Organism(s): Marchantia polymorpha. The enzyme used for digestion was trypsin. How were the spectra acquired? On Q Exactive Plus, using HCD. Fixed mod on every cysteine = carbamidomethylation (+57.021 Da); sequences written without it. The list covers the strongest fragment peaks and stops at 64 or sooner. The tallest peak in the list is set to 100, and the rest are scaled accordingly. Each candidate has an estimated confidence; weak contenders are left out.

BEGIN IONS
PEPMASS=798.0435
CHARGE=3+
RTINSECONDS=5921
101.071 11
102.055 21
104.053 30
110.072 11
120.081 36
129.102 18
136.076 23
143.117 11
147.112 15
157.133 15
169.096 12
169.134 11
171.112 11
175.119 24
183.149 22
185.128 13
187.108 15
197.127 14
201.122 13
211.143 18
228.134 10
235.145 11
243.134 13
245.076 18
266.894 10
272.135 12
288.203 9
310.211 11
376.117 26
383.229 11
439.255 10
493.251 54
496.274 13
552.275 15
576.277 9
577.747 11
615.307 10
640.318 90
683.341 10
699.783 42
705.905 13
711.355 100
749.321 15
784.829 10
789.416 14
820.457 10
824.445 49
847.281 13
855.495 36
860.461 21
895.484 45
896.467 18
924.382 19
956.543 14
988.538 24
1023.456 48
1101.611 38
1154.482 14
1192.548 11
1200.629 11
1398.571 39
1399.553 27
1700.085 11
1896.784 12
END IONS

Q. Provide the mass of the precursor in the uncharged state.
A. 2391.109 Da, from (m/z − 1.00728) × 3.

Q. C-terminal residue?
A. R, that is, arginine.

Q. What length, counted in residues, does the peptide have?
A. A total of 21 residues.

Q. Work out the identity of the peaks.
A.
* 102.055 = E immonium
* 104.053 = M immonium
* 110.072 = H immonium
* 120.081 = F immonium
* 143.117 = internal VA-CO
* 157.133 = internal AI-CO
* 171.112 = internal VA
* 175.119 = y1
* 185.128 = internal AI
* 245.076 = internal ED
* 272.135 = y2-NH3
* 376.117 = internal MED
* 493.251 = y4
* 552.275 = b5
* 577.747 = b10(2+)
* 640.318 = y5
* 699.783 = b12(2+)
* 711.355 = y6
* 749.321 = b13(2+)
* 784.829 = b14(2+)
* 824.445 = y7
* 895.484 = y8
* 924.382 = b8
* 1023.456 = b9
* 1154.482 = b10
* 1398.571 = b12

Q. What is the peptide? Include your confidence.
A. SDVLHPCDVMEDVAIAFGFNR
Chance of being right: 95%

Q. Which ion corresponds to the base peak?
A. The ion at m/z 711.355 is y6, corresponding to the last 6 residues (AFGFNR), charge 1+.